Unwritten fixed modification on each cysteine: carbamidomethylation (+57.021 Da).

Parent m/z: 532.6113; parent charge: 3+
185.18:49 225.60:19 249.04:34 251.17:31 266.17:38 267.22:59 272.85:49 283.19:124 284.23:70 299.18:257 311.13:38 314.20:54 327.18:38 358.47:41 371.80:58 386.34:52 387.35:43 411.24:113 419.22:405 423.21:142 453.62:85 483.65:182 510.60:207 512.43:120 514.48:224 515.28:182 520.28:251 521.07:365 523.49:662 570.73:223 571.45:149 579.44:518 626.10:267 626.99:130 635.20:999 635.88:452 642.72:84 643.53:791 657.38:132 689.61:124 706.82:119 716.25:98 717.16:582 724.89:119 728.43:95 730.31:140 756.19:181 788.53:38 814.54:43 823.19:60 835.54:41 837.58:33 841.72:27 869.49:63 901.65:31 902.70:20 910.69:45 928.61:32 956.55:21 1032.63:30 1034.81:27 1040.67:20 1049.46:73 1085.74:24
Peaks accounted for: 185.18 = y1+ +R[+10.0083]; 314.20 = y2+ +E; 411.24 = y3+ +P; 520.28 = y8++; 570.73 = y9++ +T; 635.20 = y10++ +E; 717.16 = y11++ +Y; 327.18 = b2+ +YY; 823.19 = b6+; 1049.46 = b8+ +LI; 706.82 = b11++ +K[+8.0142]PE; 299.18 = a2+
Match: YYETHELIK[+8.0142]PER[+10.0083], 99%
PTMs: a heavy SILAC label on K9 and a heavy SILAC label on R12
Calculated monoisotopic mass: 1594.8110 Da
Cleavages seen: 9 of 11
Source protein: Glutamine synthetase repressor (glnR, A0A0H3KG70)
Residues: 32-43
Organism: Staphylococcus aureus

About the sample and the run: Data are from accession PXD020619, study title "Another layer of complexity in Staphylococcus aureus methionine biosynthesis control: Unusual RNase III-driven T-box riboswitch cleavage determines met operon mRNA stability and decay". Derived from Staphylococcus aureus subsp. aureus str. Newman. The sample: strain: Newman; material: cells; medium: chemically defined medium without methionine; treatment: methionine addition after methionine deprivation; dose: 10 mM methionine. The protease here was trypsin. The fragment scans are low resolution (about ±0.5 m/z).